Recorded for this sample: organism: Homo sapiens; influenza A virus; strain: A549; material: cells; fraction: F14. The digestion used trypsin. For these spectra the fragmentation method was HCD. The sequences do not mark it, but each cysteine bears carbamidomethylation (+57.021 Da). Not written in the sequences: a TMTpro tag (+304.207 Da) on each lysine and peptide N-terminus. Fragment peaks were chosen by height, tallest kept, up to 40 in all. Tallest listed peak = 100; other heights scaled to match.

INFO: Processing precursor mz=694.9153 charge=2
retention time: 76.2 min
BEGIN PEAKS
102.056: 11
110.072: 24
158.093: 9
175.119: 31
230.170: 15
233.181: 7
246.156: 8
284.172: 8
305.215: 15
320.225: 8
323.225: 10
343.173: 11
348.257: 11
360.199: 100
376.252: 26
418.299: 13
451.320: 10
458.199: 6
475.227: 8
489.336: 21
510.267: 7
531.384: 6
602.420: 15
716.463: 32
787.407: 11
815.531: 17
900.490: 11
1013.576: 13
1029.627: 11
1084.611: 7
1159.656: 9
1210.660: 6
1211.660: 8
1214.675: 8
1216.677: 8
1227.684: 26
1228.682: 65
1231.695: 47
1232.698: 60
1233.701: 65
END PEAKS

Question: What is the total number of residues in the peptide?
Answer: 10 residues in total.

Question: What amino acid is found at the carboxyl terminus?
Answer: Arginine, R.

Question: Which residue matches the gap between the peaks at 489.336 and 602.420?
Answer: The spacing comes out at 113.084. That corresponds to leucine or isoleucine (L/I), residue mass 113.084.

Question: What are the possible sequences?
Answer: {"ALLNVVDNAR": 0.99}

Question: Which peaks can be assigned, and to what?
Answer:
175.119,y1
246.156,y2
360.199,y3
475.227,y4
787.407,y7
900.490,y8
1013.576,y9
376.252,b1
489.336,b2
602.420,b3
716.463,b4
815.531,b5
1029.627,b7
158.093,y1-NH3
343.173,y3-NH3
458.199,y4-NH3
348.257,a1
305.215,tag ion

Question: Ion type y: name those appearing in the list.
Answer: y1, y2, y3, y4, y7, y8 and y9.

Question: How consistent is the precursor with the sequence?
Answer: The computed m/z is 694.9127; the error is therefore +3.8 ppm.